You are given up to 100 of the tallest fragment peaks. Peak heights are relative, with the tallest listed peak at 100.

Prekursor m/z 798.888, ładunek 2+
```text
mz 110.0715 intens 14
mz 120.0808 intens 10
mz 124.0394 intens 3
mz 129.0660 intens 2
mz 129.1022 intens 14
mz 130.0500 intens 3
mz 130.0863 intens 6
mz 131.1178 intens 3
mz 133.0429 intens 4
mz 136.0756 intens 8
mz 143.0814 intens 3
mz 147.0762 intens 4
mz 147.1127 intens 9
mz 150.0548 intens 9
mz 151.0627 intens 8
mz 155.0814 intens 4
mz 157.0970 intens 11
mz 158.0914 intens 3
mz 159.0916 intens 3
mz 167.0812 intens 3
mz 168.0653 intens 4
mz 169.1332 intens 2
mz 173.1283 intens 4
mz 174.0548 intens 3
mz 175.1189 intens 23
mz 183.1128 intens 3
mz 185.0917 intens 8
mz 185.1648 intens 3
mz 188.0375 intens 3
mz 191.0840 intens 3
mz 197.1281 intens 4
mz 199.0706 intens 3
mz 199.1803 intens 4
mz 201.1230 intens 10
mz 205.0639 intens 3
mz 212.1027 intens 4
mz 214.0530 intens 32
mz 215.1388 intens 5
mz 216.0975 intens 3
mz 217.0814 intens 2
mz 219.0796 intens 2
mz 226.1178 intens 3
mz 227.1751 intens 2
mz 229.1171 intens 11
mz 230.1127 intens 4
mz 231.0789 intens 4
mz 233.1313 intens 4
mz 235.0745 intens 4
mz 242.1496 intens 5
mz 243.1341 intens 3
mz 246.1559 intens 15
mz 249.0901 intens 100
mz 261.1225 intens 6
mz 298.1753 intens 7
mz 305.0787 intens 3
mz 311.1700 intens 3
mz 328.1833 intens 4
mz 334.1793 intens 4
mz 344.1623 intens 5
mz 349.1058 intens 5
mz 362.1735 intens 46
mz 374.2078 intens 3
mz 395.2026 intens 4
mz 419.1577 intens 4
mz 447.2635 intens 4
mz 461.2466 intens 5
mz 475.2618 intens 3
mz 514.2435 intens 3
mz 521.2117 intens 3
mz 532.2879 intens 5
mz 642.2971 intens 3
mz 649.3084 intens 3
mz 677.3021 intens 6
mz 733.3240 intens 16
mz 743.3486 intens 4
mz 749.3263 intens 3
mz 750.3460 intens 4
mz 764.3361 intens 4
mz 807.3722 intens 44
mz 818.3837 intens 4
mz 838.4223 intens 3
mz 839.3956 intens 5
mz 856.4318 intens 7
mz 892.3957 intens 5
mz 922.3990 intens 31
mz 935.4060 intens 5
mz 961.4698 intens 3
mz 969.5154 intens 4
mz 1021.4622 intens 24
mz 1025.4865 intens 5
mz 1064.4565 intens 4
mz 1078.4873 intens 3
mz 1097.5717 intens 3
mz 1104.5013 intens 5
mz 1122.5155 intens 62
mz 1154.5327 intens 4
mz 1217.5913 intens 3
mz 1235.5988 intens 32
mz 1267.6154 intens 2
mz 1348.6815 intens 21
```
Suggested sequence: TM[Oxidation]IITVDGW[Dioxidation]AGTQR
Probability correct: 90%
Alternative assignments: none
Modifications: oxidation on M2 and dioxidation on W9
Molecular formula: C67H109N19O24S
Theoretical neutral mass: 1595.7614 Da
Order not fixed by the main ion series: T1-M2, G11-Q13
Fragment matches:
internal AG: 129.0660
y_1-NH3: 158.0914
immonium W: 159.0916
internal TV-CO: 173.1283
y_1: 175.1189
internal TV-H2O: 183.1128
b_2-CH4SO: 185.0917
internal IT-H2O: 197.1281
internal II-CO: 199.1803
internal TV: 201.1230
internal TQ-H2O: 212.1027
internal IT: 215.1388
internal II: 227.1751
internal TQ: 230.1127
b_2-H2O: 231.0789
b_2: 249.0901
b_3-CH4SO: 298.1753
a_3: 334.1793
b_3-H2O: 344.1623
b_3: 362.1735
internal M[Oxidation]II: 374.2078
a_4: 447.2635
y_4: 461.2466
b_4: 475.2618
y_5: 532.2879
y_6-NH3: 733.3240
y_6: 750.3460
y_7: 807.3722
y_8: 922.3990
y_9: 1021.4622
y_10-H2O: 1104.5013
y_10: 1122.5155
y_11-H2O: 1217.5913
y_11: 1235.5988
y_12: 1348.6815

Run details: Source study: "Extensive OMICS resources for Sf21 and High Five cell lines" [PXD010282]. Species listed for the study: Spodoptera frugiperda and Trichoplusia ni. Sample conditions: strain: Sf21; material: cells; extract: tryptic peptides, high pH reversed-phase prefractionated; method: MaxQuant Andromeda peak list, HCD FTMS. Digestion enzyme: trypsin. The peak lists were processed by MaxQuant, which moves fragments of known charge to their 1+ m/z.